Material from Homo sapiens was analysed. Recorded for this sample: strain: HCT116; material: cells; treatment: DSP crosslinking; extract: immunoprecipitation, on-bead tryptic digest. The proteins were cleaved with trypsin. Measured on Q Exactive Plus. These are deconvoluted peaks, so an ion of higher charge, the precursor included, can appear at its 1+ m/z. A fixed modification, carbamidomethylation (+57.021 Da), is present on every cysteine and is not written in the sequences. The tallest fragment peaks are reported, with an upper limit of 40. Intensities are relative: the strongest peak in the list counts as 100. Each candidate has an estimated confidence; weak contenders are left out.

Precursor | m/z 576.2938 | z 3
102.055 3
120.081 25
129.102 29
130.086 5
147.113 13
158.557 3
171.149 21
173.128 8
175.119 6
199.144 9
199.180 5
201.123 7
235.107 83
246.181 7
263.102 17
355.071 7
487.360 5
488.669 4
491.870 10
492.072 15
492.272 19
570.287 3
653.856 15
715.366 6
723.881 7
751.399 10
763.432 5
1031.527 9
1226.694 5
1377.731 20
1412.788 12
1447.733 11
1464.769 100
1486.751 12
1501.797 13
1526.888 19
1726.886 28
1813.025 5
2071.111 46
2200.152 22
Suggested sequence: DFSAFKDADNELKVK (prob. 0.99)
Mods: none; Formula: C77H119N19O26; Calculated monoisotopic mass: 1725.8574 Da; Explained intensity: 54%; Backbone bonds with an ion: 7 of 14; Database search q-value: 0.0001; From protein: Metal transporter CNNM4 (CNNM4, Q6P4Q7); Location: 531-545; Species: Homo sapiens; Precursor neutral mass: 1725.860 Da; Order not fixed by the main ion series: D1-F2, F5-K6, D7-E11, L12-K13
Ion assignments: immonium E (102.055), immonium F (120.081), y1-H2O (129.102), y1-NH3 (130.086), y1 (147.113), a2 (235.107), y2 (246.181), b2 (263.102), y4 (487.360), prec-H2O 3+ (570.287), y11 2+ (653.856), y13-H2O 2+ (723.881), y9 (1031.527), y12 (1377.731), y13-NH3 (1447.733), y13 (1464.769)